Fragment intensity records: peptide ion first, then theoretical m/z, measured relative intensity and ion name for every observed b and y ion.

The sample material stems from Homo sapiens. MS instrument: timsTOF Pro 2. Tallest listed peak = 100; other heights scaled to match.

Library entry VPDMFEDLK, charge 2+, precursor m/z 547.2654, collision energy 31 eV
(260.20,57) "y2"|(312.16,52) "b3"|(375.22,64) "y3"|(443.20,87) "b4"|(651.33,84) "y5"|(782.38,45) "y6"|(834.33,73) "b7"|(897.40,100) "y7"|(994.46,30) "y8"

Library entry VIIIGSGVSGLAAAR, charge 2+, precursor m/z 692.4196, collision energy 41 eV
(317.19,37) "y3"|(326.24,49) "b3"|(388.23,39) "y4"|(439.33,18) "b4"|(496.35,33) "b5"|(558.34,66) "y6"|(645.37,37) "y7"|(744.44,60) "y8"|(801.46,57) "y9"|(888.49,42) "y10"|
(945.51,100) "y11"|(1058.60,52) "y12"|(1171.68,38) "y13"

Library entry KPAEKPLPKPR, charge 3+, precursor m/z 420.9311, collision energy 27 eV
(272.17,60) "y2"|(326.19,97) "b6(2+)"|(400.27,49) "y3"|(426.23,62) "b4"|(497.32,100) "y4"|(518.32,86) "y9(2+)"|(554.33,53) "b5"|(566.85,35) "y10(2+)"|(610.40,61) "y5"|(707.46,69) "y6"|
(764.47,59) "b7"|(835.55,34) "y7"|(1035.63,40) "y9"

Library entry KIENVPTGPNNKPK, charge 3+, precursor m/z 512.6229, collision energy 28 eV
(584.34,100) "b5"|(600.35,26) "y5"|(695.38,61) "b13(2+)"|(697.40,95) "y6"|(704.38,48) "y13(2+)"|(754.42,31) "y7"|(855.47,64) "y8"|(936.51,68) "b9"

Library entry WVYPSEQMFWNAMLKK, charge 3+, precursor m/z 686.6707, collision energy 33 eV
(519.33,83) "y4"|(805.40,88) "y13(2+)"|(886.93,100) "y14(2+)"|(890.49,73) "y7"|(936.46,47) "y15(2+)"|(1296.66,33) "y10"

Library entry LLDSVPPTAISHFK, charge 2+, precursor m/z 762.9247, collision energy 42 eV
(342.20,24) "b3"|(429.23,30) "b4"|(431.24,15) "y3"|(518.27,12) "y4"|(528.30,23) "b5"|(625.36,8) "b6"|(631.36,15) "y5"|(702.39,10) "y6"|(803.44,16) "y7"|(900.49,26) "y8"|
(997.55,100) "y9"|(1096.61,14) "y10"|(1183.65,9) "y11"|(1298.67,14) "y12"

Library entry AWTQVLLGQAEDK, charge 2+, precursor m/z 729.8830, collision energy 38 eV
(258.12,82) "b2"|(262.14,26) "y2"|(359.17,61) "b3"|(462.22,33) "y4"|(487.23,52) "b4"|(586.30,17) "b5"|(590.28,18) "y5"|(647.30,100) "y6"|(699.38,26) "b6"|(760.38,46) "y7"|
(869.49,48) "b8"|(873.47,57) "y8"|(972.54,49) "y9"|(1100.59,32) "y10"|(1197.63,31) "b11"|(1201.64,77) "y11"|(1312.65,14) "b12"

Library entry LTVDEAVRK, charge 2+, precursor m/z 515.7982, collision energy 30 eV
(303.21,50) "y2"|(314.21,44) "b3"|(402.28,47) "y3"|(473.32,82) "y4"|(558.28,29) "b5"|(602.36,33) "y5"|(629.31,25) "b6"|(717.39,49) "y6"|(728.38,4) "b7"|(816.46,100) "y7"|
(884.48,27) "b8"|(917.51,50) "y8"

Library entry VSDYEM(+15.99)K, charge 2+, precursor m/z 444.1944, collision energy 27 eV
(294.15,47) "y2"|(423.19,61) "y3"|(586.25,31) "y4"|(701.28,100) "y5"|(788.31,82) "y6"